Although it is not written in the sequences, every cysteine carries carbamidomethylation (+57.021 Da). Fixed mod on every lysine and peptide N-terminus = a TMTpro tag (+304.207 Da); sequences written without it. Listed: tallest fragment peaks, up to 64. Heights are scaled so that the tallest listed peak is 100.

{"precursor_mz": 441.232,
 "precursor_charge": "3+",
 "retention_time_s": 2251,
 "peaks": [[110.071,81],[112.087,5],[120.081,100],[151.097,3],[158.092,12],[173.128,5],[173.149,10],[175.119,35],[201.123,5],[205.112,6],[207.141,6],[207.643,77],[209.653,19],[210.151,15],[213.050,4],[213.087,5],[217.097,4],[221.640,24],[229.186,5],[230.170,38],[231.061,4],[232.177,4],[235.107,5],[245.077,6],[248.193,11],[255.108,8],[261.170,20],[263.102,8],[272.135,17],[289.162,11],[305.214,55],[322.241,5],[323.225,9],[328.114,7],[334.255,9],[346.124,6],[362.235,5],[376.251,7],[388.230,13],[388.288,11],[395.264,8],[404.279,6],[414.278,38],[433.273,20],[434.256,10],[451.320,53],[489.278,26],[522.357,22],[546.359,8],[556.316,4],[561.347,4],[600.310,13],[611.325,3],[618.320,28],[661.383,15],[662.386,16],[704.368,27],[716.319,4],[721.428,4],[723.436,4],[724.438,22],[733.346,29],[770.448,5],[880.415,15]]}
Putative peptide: HFDETVNR [0.99]
Intensity explained: 55%
Bond coverage: 7 of 7
Protein: Dolichyl-diphosphooligosaccharide--protein glycosyltransferase subunit 1 (Rpn1, Q91YQ5)
Residues: 496-503
Measured neutral mass: 1320.674 Da
Order taken from the database: none
Peak labels: 175.12 -> y1, 289.16 -> y2, 388.23 -> y3, 489.28 -> y4, 618.32 -> y5, 733.35 -> y6, 880.42 -> y7, 221.64 -> b1++, 704.37 -> b3, 158.09 -> y1-NH3, 272.14 -> y2-NH3, 600.31 -> y5-H2O, 716.32 -> y6-NH3, 414.28 -> a1, 561.35 -> a2, 173.13 -> internal TV-CO, 201.12 -> internal TV, 235.11 -> internal FD-CO, 245.08 -> internal DE, 263.10 -> internal FD, 328.11 -> internal DET-H2O, 346.12 -> internal DET, 110.07 -> immonium H, 112.09 -> immonium R-NH3, 120.08 -> immonium F, 305.21 -> intact tag

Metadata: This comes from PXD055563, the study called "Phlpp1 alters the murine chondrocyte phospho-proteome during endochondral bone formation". The sample analysed here came from Mus musculus. Cell lysis in SDS/TEAB, S-trap trypsin digestion, TMTpro labelling, basic pH fractionation into 12 concatenated fractions; part analysed as total proteome, rest Fe-NTA phosphopeptide enriched; nanoLC C18 120 min gradient, Orbitrap Eclipse DDA. The protein sample was treated with trypsin for digestion.